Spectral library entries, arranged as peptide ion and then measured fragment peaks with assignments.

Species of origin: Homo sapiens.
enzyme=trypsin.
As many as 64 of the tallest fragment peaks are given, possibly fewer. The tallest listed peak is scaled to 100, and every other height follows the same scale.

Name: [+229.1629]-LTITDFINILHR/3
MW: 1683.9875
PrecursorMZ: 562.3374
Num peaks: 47
110.072 22 imm. H
112.087 3 imm. R-NH3
120.081 94 imm. F
140.034 5
156.077 4
158.045 11
160.301 3
171.101 3
175.119 39 y1
200.140 6 int IN-CO
217.081 3 int TD
228.134 10 int IN
230.171 19 tag ion
235.107 3
239.106 4
251.150 5 int LH
274.127 3
295.152 11 y2-NH3
297.320 3
307.801 3
308.059 3
312.178 10 y2
315.260 6 a1
319.741 3
343.254 16 b1
396.760 3
408.235 6 y3-NH3
416.905 3
425.262 20 y3
426.295 3 b2-H2O
444.302 41 b2
529.392 6 a3
538.347 14 y4
544.337 5
557.387 24 b3
635.363 11 y5-NH3
652.389 51 y5
658.434 5 b4
663.359 5 y11-NH3^2
765.474 13 y6
773.460 100 b5
788.057 3
892.553 8
920.533 21 b6
1005.263 4
1027.559 5 y8
1138.453 3
Confidence in the match: 0.99